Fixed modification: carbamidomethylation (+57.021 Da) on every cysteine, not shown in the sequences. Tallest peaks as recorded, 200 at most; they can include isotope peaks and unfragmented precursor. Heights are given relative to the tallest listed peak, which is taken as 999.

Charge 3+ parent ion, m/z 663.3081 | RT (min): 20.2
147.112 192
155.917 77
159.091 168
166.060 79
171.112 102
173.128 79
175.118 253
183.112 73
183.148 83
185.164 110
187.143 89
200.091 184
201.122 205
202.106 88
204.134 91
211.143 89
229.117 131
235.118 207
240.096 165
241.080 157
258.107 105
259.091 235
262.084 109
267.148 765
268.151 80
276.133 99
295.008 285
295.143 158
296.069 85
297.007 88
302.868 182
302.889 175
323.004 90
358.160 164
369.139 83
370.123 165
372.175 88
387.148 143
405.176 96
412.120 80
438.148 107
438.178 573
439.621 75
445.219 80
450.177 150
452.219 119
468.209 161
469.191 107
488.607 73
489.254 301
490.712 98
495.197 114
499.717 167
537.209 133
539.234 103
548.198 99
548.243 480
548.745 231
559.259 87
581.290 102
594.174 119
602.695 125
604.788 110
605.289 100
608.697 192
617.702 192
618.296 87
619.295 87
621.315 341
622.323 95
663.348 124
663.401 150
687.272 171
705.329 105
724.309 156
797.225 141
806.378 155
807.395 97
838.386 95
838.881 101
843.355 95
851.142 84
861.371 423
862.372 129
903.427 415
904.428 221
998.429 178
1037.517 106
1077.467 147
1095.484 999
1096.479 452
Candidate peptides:
1. FFQEEVIPHHTEW[Dioxidation]EK, 0.80
Measured neutral mass: 1986.902 Da
Fragment assignments:
147.112	y(1)
159.091	imm. W
267.148	a(2)
268.151	a(2) iso1
295.143	b(2)
358.160	EEV internal
369.139	QEE-H2O internal
372.175	PHH internal
387.148	QEE internal
405.176	FQE internal
490.712	y(7)-H2O++
499.717	y(7)++
539.234	y(8)-H2O++
548.243	y(8)++
548.745	y(8)++ iso1
604.788	y(9)++
605.289	y(9)++ iso1
724.309	y(5)
838.386	y(13)-H2O++
838.881	y(13)-H2O++ iso1
843.355	y(6)-H2O
861.371	y(6)
862.372	y(6) iso1
998.429	y(7)
1077.467	y(8)-H2O
1095.484	y(8)
1096.479	y(8) iso1

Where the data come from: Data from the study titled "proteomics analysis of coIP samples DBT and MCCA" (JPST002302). Source species: Mus musculus. The sample: genotype: wild type; treatment: anti-DBT antibody pull-down. Protease: trypsin. Mass spectrometer Q Exactive, fragmentation HCD.